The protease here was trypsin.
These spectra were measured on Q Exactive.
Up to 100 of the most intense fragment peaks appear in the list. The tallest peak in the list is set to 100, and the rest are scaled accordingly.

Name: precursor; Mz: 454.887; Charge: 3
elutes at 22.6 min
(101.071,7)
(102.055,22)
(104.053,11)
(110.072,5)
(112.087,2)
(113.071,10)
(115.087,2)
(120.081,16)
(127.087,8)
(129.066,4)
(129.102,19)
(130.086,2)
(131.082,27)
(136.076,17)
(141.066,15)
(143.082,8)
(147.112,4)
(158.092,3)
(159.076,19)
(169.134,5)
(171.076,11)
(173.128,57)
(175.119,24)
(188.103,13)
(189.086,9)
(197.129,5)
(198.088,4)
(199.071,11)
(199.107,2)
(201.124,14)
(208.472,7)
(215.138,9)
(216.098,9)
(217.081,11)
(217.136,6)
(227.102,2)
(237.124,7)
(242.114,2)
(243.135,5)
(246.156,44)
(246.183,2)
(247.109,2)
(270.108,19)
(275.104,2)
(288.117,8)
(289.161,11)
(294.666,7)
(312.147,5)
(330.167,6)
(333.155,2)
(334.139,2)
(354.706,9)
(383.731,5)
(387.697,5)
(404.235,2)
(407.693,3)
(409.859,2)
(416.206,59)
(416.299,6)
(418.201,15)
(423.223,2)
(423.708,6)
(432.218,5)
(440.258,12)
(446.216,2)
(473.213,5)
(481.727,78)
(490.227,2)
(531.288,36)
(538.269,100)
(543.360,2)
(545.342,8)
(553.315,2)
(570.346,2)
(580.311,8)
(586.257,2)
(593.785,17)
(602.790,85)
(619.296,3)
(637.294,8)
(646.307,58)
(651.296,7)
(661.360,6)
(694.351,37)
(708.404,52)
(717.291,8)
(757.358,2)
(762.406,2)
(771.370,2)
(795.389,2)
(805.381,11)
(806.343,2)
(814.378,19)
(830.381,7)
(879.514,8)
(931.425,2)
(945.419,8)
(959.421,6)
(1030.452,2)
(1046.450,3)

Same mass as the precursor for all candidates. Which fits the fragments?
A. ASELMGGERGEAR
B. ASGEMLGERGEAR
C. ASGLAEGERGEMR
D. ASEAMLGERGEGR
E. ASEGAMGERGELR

The answer is A. The b and y ions that match come to 14 for A, 11 for B, 5 for C, 7 for D and 6 for E.

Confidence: 99%
Peak labels: 175.119 is y1+, 246.156 is y2+, 188.103 is y3++, 432.218 is y4+, 294.666 is y5++, 387.697 is y7++, 416.206 is y8++, 481.727 is y9++, 538.269 is y10++, 602.790 is y11++, 646.307 is y12++, 159.076 is b2+, 288.117 is b3+, 931.425 is b9+, 158.092 is y1-NH3+, 757.358 is y7-NH3+, 814.378 is y8-NH3+, 407.693 is y8-NH3++, 945.419 is y9-NH3+, 473.213 is y9-NH3++, 593.785 is y11-H2O++, 141.066 is b2-H2O+, 270.108 is b3-H2O+, 586.257 is b12-NH3++, 131.082 is a2+, 189.086 is internal SE-CO, 199.071 is internal SE-H2O, 215.138 is internal EL-CO, 217.081 is internal SE, 243.135 is internal EL, 330.167 is internal SEL, 102.055 is imm(E), 104.053 is imm(M), 112.087 is imm(R-NH3)